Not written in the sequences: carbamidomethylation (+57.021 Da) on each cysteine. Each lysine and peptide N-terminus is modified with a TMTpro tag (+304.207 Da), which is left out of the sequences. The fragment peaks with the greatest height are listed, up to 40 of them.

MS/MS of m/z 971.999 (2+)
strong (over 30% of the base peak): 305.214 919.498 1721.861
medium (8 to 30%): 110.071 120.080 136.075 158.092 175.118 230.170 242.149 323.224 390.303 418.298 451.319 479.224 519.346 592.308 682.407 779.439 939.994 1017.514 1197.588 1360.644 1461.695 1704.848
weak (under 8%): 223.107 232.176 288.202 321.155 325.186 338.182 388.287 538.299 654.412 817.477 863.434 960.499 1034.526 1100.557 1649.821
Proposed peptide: LTYYDGM[+15.9949]IQLSYR
How sure: confident
Competing matches: none found
Elemental formula: C82[13C]7H136N18[15N]2O26S; Protein: Cation-independent mannose-6-phosphate receptor (Igf2r, Q07113); Residues: 691-703; Order taken from the database: Y4-D5, I8-Q9, L10-S11
Annotated peaks: imm(Y) (136.08); y1-NH3 (158.09); y1 (175.12); cleaved tag (305.21); y2-NH3 (321.16); y2 (338.18); a1 (390.30); b1 (418.30); b2 (519.35); y4 (538.30); a3 (654.41); b3 (682.41); y6 (779.44); y8-CH4SO (919.50); precursor-CH4SO++ (939.99); b5 (960.50); b6 (1017.51); y9-CH4SO (1034.53); b7-CH4SO (1100.56); y10-CH4SO (1197.59); y11-CH4SO (1360.64); y12-CH4SO (1461.70)

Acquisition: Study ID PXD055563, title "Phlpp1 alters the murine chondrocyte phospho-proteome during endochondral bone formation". Sample organism: Mus musculus. Sample conditions: material: chondrocytes; extract: total protein (unenriched); fraction: 09. The peptides come from proteins digested with trypsin. The instrument in this experiment was Orbitrap Fusion Lumos.